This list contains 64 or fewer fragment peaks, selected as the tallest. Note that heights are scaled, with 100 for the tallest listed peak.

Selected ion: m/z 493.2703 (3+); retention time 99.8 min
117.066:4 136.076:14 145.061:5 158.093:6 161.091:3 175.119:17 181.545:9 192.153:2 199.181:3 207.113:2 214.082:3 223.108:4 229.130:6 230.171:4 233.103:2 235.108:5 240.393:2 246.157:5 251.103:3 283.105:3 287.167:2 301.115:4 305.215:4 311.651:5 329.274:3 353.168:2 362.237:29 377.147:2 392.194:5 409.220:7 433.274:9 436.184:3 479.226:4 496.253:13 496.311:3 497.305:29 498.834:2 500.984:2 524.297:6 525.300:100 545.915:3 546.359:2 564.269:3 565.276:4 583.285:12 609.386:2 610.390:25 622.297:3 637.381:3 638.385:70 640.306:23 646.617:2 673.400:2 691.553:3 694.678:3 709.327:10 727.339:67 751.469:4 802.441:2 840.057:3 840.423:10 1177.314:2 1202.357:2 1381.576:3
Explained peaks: 117.066 internal SG-CO, 136.076 Imm-Y, 145.061 internal SG, 158.093 y1-NH3, 175.119 y1, 207.113 internal YA-CO, 223.108 internal SY-CO, 229.130 y2-NH3, 235.108 internal YA, 246.157 y2, 251.103 internal SY, 305.215 intact tag, 311.651 y6-H2O++, 362.237 b1, 392.194 y3-NH3, 409.220 y3, 479.226 y4-NH3, 496.253 y4, 497.305 a2, 525.300 b2, 565.276 y5-H2O, 583.285 y5, 610.390 a3, 622.297 y6-H2O, 638.385 b3, 640.306 y6, 709.327 y7-H2O, 727.339 y7, 751.469 b4, 840.423 y8
Ranked matches:
1. [TMTpro]-GYLISGSSYAR: 0.99
Chemical formula: C60[13C]7H105N15[15N]2O20
Matched intensity: 82%
Bonds covered: 10 of 10
Species: Mus musculus

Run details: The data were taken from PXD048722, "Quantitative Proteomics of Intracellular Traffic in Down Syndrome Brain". Sample from Mus musculus. Proteolytic enzyme: trypsin. Acquisition was done on Orbitrap Fusion.